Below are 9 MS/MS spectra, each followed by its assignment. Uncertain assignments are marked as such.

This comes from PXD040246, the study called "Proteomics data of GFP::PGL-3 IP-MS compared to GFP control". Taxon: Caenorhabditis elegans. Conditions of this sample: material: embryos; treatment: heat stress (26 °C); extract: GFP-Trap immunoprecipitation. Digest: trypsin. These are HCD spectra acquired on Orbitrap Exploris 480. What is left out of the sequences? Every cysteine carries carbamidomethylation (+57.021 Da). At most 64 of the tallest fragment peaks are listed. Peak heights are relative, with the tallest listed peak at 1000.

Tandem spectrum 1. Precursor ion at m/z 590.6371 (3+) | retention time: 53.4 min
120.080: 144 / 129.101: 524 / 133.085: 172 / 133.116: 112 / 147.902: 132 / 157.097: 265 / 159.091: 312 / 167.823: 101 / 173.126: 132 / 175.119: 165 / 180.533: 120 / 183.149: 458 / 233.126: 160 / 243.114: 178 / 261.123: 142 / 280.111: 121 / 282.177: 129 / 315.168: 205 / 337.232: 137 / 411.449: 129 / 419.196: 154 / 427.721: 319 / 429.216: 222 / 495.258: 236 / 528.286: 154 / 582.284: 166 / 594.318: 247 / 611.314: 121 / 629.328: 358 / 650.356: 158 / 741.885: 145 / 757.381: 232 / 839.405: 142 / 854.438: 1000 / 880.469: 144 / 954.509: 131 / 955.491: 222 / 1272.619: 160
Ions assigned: y(4) 495.258 | y(5) +V 594.318 | y(6) +Y 757.381 | y(7) +P 854.438 | y(7)^2+ 427.721 | y(8) +T 955.491 | y(11) +AM[Oxidation]V 1272.619 | y(13)^2+ +PI 741.885 | b(2) +GV 157.097 | a(2) 129.101 | int. PY-CO 233.126 | int. PY 261.123 | int. AM[Oxidation]VT 419.196 | int. PIAM[Oxidation] 429.216 | int. PIAM[Oxidation]V 528.286 | int. PIAM[Oxidation]VT 629.328 | imm F 120.080
Assignment: GVMPIAM[Oxidation]VTPYVSNFK, 95%
Molecular formula: C81H128N18O22S2 | Matched intensity: 57% | Species: Caenorhabditis elegans | Residues the ladder does not order: G1-V2, P4-I5, A6-V8, S13-K16

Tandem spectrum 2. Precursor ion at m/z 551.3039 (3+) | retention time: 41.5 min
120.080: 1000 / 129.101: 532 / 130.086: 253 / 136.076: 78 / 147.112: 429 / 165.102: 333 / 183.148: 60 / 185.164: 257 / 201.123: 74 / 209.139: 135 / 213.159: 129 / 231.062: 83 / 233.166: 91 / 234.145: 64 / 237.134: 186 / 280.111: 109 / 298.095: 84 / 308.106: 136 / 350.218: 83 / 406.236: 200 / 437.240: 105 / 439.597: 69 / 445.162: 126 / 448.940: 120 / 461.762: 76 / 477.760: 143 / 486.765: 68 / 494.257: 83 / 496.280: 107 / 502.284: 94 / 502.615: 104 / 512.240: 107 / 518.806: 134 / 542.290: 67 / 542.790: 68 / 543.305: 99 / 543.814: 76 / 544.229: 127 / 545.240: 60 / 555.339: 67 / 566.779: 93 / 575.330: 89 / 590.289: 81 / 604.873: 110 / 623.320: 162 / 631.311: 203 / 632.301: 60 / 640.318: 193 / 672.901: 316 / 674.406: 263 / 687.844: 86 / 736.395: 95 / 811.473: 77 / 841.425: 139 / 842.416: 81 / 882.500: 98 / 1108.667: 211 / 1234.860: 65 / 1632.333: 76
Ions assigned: y(1) +K 147.112 | y(6) 674.406 | y(7)^2+ +H 406.236 | y(8) +A 882.500 | y(10) +LL 1108.667 | y(12)^2+ +HV 672.901 | y(12)^3+ 448.940 | b(2) +FC 308.106 | b(3) +H 445.162 | b(4) +V 544.229 | b(11)^2+ 640.318 | y(1)-H2O 129.101 | y(1)-NH3 130.086 | b(11)-H2O^2+ 631.311 | b(12)-H2O^2+ 687.844 | a(2) 280.111 | int. VL-CO 185.164 | int. HV-CO 209.139 | int. VL 213.159 | int. HV 237.134 | int. CH 298.095 | int. HVL 350.218 | imm F 120.080
Assignment: FCHVLLAHAETLLK, 99%
Molecular formula: C76H122N20O19S | Matched intensity: 61% | Species: Caenorhabditis elegans | Residues the ladder does not order: F1-C2, A9-T11

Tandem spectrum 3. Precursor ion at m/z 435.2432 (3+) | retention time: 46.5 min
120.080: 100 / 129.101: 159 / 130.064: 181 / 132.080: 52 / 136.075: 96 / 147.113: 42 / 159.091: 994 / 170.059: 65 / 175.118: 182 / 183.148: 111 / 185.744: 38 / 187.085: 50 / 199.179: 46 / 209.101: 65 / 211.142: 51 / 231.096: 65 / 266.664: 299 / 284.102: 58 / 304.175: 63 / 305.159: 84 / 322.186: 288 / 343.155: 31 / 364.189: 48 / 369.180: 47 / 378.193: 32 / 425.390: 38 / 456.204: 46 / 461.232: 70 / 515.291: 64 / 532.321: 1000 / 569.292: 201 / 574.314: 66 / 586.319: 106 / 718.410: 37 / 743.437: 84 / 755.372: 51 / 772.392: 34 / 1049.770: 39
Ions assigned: y(1) +R 175.118 | y(2) +F 322.186 | y(4) +PI 532.321 | y(4)^2+ 266.664 | y(5) +W 718.410 | b(5) 586.319 | b(6) +W 772.392 | y(2)-H2O 304.175 | y(2)-NH3 305.159 | y(4)-NH3 515.291 | b(5)-NH3 569.292 | b(6)-NH3 755.372 | b(6)-NH3^2+ 378.193 | int. PI-CO 183.148 | int. PI 211.142 | int. TE 231.096 | imm F 120.080 | imm W 159.091
Assignment: KTEINWPIFR, 90%
Molecular formula: C62H94N16O15 | Matched intensity: 74% | Species: Caenorhabditis elegans | Residues the ladder does not order: K1-N5, P7-I8

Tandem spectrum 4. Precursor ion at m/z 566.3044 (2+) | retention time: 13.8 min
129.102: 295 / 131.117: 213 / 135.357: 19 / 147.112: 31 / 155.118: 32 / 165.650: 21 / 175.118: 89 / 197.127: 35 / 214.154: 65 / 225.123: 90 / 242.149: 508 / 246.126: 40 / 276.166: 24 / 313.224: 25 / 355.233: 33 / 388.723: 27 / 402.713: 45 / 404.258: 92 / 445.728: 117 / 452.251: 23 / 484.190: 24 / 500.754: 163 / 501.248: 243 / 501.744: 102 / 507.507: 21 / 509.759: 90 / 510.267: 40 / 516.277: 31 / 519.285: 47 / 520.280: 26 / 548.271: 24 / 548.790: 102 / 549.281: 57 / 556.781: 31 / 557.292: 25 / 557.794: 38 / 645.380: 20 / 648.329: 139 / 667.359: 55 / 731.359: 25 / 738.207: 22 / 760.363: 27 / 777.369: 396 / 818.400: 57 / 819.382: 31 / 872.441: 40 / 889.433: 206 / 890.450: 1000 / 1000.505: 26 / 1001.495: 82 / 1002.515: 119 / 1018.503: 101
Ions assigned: y(1) +R 175.118 | y(2) +T 276.166 | y(3) +K 404.258 | y(4) +D 519.285 | y(5) +E 648.329 | y(6) +E 777.369 | y(7) +I 890.450 | y(7)^2+ 445.728 | y(8) +Q 1018.503 | y(8)^2+ 509.759 | b(2) +IQ 242.149 | b(3) +I 355.233 | y(7)-H2O 872.441 | y(8)-H2O 1000.505 | y(8)-NH3 1001.495 | y(8)-H2O^2+ 500.754 | y(8)-NH3^2+ 501.248 | b(2)-NH3 225.123 | a(2) 214.154 | precursor-H2O^2+ 557.292 | precursor-NH3^2+ 557.794
Assignment: IQIEEDKTR, 99%
Molecular formula: C47H82N14O18 | Matched intensity: 65% | Species: Caenorhabditis elegans | Residues the ladder does not order: none

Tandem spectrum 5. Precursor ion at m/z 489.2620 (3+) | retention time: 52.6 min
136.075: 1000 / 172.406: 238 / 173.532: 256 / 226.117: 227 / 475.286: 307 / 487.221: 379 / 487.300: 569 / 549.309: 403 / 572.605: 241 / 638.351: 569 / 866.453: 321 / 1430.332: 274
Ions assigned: y(4) 475.286 | y(5) +Y 638.351 | y(7) +DL 866.453 | b(4) 487.221 | int. PQ 226.117 | imm Y 136.075
Assignment: NPQFLDLYNTIK, 90%
Molecular formula: C68H104N16O20 | Matched intensity: 59% | Species: Caenorhabditis elegans | Residues the ladder does not order: N1-F4, D6-L7, N9-K12

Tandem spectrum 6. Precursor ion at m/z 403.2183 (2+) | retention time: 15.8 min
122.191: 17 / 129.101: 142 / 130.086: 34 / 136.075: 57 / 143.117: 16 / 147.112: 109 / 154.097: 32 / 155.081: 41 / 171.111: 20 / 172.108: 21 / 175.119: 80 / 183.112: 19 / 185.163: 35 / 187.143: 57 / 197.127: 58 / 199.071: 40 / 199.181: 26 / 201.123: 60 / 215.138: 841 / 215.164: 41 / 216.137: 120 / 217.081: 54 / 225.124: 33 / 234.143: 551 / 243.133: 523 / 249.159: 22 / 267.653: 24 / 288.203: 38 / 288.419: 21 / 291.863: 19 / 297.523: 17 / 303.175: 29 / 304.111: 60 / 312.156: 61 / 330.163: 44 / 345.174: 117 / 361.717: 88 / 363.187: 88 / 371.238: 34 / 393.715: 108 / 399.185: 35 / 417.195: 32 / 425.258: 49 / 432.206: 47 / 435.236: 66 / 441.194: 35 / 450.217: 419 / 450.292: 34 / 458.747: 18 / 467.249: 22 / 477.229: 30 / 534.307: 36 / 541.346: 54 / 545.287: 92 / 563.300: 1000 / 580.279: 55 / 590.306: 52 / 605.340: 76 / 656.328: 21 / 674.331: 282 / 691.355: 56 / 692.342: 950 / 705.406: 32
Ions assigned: y(1) +K 147.112 | y(2) +S 234.143 | y(3) +E 363.187 | y(4) +S 450.217 | y(5) +L 563.300 | y(6) +E 692.342 | b(2) +IE 243.133 | y(1)-H2O 129.101 | y(1)-NH3 130.086 | y(3)-H2O 345.174 | y(4)-H2O 432.206 | y(5)-H2O 545.287 | y(6)-H2O 674.331 | b(2)-H2O 225.124 | a(2) 215.138 | int. LS-H2O 183.112 | int. SE-H2O 199.071 | int. LS 201.123 | int. SE 217.081 | int. SES 304.111 | int. ELS-H2O 312.156 | int. ELS 330.163 | int. LSES 417.195
Assignment: IELSESK, 99%
Molecular formula: C34H60N8O14 | Matched intensity: 77% | Species: Caenorhabditis elegans | Residues the ladder does not order: none

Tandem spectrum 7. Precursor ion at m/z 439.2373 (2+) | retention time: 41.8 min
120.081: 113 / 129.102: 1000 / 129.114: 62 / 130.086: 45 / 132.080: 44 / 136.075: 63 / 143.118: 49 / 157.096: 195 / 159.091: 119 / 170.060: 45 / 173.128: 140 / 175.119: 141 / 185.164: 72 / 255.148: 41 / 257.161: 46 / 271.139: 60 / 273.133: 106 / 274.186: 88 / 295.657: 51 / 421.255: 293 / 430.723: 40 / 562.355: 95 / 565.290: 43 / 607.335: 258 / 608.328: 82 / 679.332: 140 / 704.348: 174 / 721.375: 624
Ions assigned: y(1) +R 175.119 | y(2) +V 274.186 | y(3) +F 421.255 | y(4) +W 607.335 | y(5) +N 721.375 | b(2) +GV 157.096 | b(3) +N 271.139 | y(2)-NH3 257.161 | y(4)-NH3^2+ 295.657 | y(5)-NH3 704.348 | a(2) 129.102 | precursor-NH3^2+ 430.723 | imm F 120.081 | imm R 129.114 | imm W 159.091
Assignment: GVNWFVR, 99%
Molecular formula: C42H60N12O9 | Matched intensity: 77% | Species: Caenorhabditis elegans | Residues the ladder does not order: G1-V2

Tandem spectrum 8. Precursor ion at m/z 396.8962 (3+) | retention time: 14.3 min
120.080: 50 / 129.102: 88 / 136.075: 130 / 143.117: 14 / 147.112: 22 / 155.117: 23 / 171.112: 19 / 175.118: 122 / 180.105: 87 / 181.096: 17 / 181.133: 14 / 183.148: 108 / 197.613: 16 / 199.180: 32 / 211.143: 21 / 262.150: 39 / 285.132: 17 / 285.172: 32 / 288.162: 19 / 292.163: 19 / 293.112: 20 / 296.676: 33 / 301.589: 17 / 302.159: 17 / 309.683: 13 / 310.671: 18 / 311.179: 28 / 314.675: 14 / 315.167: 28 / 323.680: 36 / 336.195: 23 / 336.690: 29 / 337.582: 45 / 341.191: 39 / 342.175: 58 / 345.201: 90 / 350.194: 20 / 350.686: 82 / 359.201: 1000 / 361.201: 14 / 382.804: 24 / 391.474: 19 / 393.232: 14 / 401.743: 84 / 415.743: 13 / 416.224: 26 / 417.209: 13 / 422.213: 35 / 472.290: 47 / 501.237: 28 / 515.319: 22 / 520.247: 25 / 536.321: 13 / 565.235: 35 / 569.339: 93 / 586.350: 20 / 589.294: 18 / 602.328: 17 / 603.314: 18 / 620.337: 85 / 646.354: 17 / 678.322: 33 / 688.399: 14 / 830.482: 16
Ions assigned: y(1) +R 175.118 | y(2) +S 262.150 | y(3) +P 359.201 | y(3)^2+ 180.105 | y(4) +I 472.290 | y(5) +P 569.339 | y(5)^2+ 285.172 | b(2)^2+ +KK 129.102 | b(5) +YEA 620.337 | b(5)^2+ 310.671 | b(7) +PI 830.482 | b(7)^2+ 415.743 | y(3)-H2O 341.191 | y(3)-NH3 342.175 | b(5)-H2O 602.328 | b(5)-NH3 603.314 | b(5)-NH3^2+ 302.159 | b(6)-H2O^2+ 350.194 | b(6)-NH3^2+ 350.686 | int. PI-CO 183.148 | int. PI 211.143 | int. KY 292.163 | int. YE 293.112 | imm Y 136.075
Assignment: KKYEAPIPSR, 99%
Molecular formula: C54H89N15O15 | Matched intensity: 67% | Species: Caenorhabditis elegans | Residues the ladder does not order: Y3-A5

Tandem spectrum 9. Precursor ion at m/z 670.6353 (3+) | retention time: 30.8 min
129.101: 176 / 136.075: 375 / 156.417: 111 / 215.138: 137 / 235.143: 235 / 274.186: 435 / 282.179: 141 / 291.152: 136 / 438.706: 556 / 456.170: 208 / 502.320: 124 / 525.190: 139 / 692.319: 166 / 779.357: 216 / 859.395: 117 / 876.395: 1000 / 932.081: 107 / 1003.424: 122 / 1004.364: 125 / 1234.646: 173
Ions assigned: y(2) +VR 274.186 | y(6) 692.319 | y(7) +S 779.357 | y(8) +P 876.395 | y(8)^2+ 438.706 | y(8)-NH3 859.395 | a(2) 235.143 | int. PNED 456.170 | imm Y 136.075
Assignment: YVDTPNEDSIPSTSDDVR, 60%; else anything else, 40%